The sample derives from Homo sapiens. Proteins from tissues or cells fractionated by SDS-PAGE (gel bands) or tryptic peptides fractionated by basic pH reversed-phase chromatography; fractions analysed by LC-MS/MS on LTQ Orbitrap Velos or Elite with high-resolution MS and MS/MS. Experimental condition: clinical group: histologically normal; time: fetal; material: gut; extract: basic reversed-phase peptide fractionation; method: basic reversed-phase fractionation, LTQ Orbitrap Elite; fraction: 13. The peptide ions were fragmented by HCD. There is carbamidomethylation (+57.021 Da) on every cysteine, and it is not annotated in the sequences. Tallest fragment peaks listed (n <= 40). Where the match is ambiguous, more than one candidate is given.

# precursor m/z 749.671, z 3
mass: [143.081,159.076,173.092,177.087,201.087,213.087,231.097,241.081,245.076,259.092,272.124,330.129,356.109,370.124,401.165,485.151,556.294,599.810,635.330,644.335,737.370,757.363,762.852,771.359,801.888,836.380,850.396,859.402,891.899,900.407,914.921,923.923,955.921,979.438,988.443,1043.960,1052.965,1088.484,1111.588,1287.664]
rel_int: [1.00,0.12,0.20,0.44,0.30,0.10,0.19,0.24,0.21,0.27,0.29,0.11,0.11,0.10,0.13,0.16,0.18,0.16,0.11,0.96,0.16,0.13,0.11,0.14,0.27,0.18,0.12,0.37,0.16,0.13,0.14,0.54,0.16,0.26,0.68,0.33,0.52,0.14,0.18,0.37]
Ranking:
1) AAEEEDEADPKRQ[+0.9840]KTENGASA - moderate
2) AAEEEDEADPKRQKTEN[+0.9840]GASA - very low
Same sequence; the site is what is uncertain.
Protein match: Parathymosin (PTMS, P20962)
Position in protein: 82-102
Protein's organism: Homo sapiens
What each peak is for the leading candidate:
b2: 143.081
y12++: 644.335
y18++: 988.443
y17++: 923.923
y19++: 1052.965
y2: 177.087
y12: 1287.664
y16++: 859.402
y19-H2O++: 1043.960
int AE: 201.087
b3: 272.124
y15++: 801.888
int EE: 259.092
y18-H2O++: 979.438
int EE-H2O: 241.081
int ED: 245.076
int AE-CO: 173.092
int TE: 231.097
y14++: 737.370
y20++: 1088.484
b4: 401.165
b15++: 850.396
y2-H2O: 159.076
int AEE: 330.129
y12-H2O++: 635.330
int DP: 213.087